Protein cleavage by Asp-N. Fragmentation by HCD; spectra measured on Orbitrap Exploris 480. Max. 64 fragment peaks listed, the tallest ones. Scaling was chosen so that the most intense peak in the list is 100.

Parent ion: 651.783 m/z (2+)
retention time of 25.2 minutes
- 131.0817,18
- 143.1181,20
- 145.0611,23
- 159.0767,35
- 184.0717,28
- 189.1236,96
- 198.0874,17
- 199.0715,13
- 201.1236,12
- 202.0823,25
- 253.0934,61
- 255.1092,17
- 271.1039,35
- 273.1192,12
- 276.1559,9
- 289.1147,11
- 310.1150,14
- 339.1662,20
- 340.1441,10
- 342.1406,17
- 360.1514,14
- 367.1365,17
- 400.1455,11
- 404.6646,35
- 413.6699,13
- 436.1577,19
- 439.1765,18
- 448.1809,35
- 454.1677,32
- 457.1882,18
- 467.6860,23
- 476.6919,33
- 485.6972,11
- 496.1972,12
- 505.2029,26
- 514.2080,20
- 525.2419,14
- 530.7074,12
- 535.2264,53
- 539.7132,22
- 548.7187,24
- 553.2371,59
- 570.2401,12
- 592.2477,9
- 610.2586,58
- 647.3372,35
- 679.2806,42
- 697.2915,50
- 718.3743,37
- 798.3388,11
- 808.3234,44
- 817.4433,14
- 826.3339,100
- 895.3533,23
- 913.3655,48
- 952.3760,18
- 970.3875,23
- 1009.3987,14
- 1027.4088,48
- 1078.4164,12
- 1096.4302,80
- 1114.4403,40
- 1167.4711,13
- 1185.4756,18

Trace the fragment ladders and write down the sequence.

Since the precursor at m/z 651.783 has charge 2+, its neutral mass is 1301.551 Da.

b series read N-terminus first; origin at a proton (1.007):
b2 253.0934: +252.0861 = a gap, perhaps D + H
b3 310.1150: +57.0216 = G
b4 367.1365: +57.0215 = G
b5 454.1677: +87.0312 = S
b6 553.2371: +99.0694 = V
b7 610.2586: +57.0215 = G
b8 697.2915: +87.0329 = S
b9 826.3339: +129.0424 = E
b10 913.3655: +87.0316 = S
b11 970.3875: +57.0220 = G
b12 1027.4088: +57.0213 = G
b13 1114.4403: +87.0315 = S
b14 1185.4756: +71.0353 = A
MH+ less water exceeds the last b ion by 99.07, corresponding to V

The steps fix [252.0861]GGSVGSESGGSAV, where a mass stands for residues that they leave open.

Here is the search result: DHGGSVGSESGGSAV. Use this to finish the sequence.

DH accounts for the 252.0861 gap (calc. 252.086).
Whole peptide: calculated 1301.548 Da, measured 1301.551.

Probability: 99%
Assigned peaks: internal-SA-CO 131.0817, internal-GS 145.0611, internal-SA 159.0767, internal-GGS-H2O 184.0717, y2 189.1236, internal-GGS 202.0823, b2 253.0934, internal-GGSA 273.1192, y3 276.1559, internal-SGGS 289.1147, b3 310.1150, b8-H2O++ 340.1441, b4 367.1365, b9-H2O++ 404.6646, b9++ 413.6699, b5-H2O 436.1577, b10-H2O++ 448.1809, b5 454.1677, b10++ 457.1882, b11-H2O++ 476.6919, b11++ 485.6972, b12-H2O++ 505.2029, b12++ 514.2080, a6 525.2419, b6-H2O 535.2264, b13-H2O++ 548.7187, b6 553.2371, b7-H2O 592.2477, b7 610.2586, b8-H2O 679.2806, b8 697.2915, a9 798.3388, b9-H2O 808.3234, b9 826.3339, b10-H2O 895.3533, b10 913.3655, b11-H2O 952.3760, b11 970.3875, b12-H2O 1009.3987, b12 1027.4088, b13-H2O 1096.4302, b13 1114.4403, b14-H2O 1167.4711, b14 1185.4756